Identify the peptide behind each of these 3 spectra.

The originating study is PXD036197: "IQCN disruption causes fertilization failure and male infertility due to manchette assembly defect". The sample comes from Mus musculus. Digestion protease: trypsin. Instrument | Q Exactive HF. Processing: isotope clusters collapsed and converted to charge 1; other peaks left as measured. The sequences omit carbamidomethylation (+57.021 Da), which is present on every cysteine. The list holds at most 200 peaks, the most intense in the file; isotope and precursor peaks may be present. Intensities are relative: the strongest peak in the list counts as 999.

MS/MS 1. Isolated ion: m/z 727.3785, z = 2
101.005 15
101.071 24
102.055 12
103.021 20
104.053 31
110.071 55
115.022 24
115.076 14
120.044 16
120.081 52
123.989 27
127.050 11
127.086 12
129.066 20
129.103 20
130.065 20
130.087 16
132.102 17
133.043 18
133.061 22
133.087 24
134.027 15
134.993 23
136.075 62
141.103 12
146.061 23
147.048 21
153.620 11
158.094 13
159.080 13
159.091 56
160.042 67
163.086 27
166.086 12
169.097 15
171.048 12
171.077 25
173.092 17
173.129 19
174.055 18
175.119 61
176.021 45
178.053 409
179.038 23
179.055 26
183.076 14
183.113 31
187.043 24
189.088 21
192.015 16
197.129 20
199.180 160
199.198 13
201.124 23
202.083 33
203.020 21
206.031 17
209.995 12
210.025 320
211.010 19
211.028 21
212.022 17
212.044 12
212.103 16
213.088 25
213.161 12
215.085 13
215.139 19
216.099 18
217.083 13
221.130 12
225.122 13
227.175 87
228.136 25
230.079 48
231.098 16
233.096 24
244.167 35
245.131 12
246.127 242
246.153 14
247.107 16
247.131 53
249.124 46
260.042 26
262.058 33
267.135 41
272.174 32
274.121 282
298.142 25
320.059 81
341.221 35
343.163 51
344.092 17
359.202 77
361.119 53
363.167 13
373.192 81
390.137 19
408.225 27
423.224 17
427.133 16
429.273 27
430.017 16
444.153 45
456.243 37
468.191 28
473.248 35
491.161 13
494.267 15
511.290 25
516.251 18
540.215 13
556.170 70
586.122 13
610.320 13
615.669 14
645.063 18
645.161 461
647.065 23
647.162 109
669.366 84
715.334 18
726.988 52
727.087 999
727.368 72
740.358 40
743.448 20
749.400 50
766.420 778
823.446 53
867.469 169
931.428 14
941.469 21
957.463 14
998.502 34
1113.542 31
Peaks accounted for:
104.053: Imm-M
158.094: y1-NH3
175.119: y1
199.180: a2
227.175: b2
341.221: b3
343.163: LND internal
359.202: y3
361.119: NDM internal
408.225: PPVN internal
456.243: b4
473.248: y4
669.366: y6
749.400: y7-NH3
766.420: y7
867.469: y8
998.502: y9
1113.542: y10
Peptide: LLNDMTPPVNPSR [very strong]
Monoisotopic mass: 1452.7395 Da
Matched intensity: 24%
Bond coverage: 9 of 12
Precursor neutral mass: 1452.742 Da

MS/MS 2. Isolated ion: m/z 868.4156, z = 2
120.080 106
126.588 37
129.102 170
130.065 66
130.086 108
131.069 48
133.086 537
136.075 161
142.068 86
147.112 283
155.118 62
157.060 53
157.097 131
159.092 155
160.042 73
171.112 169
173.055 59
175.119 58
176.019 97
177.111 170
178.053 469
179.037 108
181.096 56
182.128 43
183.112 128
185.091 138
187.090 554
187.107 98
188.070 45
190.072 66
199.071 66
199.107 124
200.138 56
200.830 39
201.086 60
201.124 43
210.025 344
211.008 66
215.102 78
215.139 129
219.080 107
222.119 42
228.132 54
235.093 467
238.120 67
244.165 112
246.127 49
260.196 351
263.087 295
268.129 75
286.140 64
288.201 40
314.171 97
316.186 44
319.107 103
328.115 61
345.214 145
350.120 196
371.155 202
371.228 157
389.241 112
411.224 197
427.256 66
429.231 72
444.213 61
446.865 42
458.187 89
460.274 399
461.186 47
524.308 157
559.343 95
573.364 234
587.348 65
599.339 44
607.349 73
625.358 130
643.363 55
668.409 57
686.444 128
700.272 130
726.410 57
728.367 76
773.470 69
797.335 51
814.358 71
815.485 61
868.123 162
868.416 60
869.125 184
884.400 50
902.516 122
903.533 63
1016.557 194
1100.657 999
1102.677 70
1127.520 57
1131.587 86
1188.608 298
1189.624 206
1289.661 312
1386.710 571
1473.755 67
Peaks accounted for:
129.102: y1-H2O
130.086: y1-NH3
147.112: y1
235.093: a2
260.196: y2
263.087: b2
268.129: SPT-H2O internal
286.140: SPT internal
314.171: LAE internal
350.120: b3
371.155: PTGD internal
371.228: y3-H2O
389.241: y3
427.256: ELLA internal
460.274: y4
573.364: y5
686.444: y6
728.367: y14-H2O^2
815.485: y7
868.416: precursor^2
902.516: y8
1016.557: y9
1131.587: y10
1188.608: y11
1289.661: y12
1386.710: y13
1473.755: y14
Peptide: MMSPTGDNSELLAEIK [very strong]
Monoisotopic mass: 1734.8168 Da
Matched intensity: 37%
Bond coverage: 14 of 15
Precursor neutral mass: 1734.817 Da

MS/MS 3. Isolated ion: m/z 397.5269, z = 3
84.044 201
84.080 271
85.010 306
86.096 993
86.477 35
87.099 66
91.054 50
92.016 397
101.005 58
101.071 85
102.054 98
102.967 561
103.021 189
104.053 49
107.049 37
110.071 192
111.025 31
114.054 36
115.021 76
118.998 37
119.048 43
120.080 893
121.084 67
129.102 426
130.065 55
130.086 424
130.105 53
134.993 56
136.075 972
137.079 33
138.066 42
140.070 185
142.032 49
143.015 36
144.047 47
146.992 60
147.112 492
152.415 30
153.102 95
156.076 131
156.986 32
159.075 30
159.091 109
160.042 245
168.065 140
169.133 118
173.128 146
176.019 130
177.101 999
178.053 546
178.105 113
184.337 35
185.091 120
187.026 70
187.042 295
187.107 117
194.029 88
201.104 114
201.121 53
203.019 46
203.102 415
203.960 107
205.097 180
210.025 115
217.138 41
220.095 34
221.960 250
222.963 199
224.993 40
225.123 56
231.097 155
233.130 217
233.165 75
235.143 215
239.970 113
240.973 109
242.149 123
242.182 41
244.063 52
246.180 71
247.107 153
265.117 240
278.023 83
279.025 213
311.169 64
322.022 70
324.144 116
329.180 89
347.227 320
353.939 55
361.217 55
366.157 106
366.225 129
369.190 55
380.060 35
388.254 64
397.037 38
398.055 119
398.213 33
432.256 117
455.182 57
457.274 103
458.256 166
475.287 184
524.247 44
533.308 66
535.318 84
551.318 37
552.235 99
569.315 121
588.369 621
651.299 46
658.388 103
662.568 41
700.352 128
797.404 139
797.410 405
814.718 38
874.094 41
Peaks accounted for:
84.044: Imm-E-H2O
84.080: Imm-K-NH3
102.054: Imm-E
104.053: Imm-M
110.071: Imm-H
129.102: y1-H2O
130.086: y1-NH3
130.105: y1-H2O M+1
136.075: Imm-Y
137.079: Imm-Y M+1
147.112: y1
159.091: Imm-W
203.102: a2
231.097: b2
246.180: y2
366.157: a3
432.256: y3
455.182: MHW internal
552.235: PMHW internal
569.315: y4
651.299: PMHWV internal
700.352: y5
797.410: y6
Peptide: TEYPMHWVK [very strong]
Monoisotopic mass: 1189.5590 Da
Matched intensity: 27%
Bond coverage: 7 of 8
Precursor neutral mass: 1189.559 Da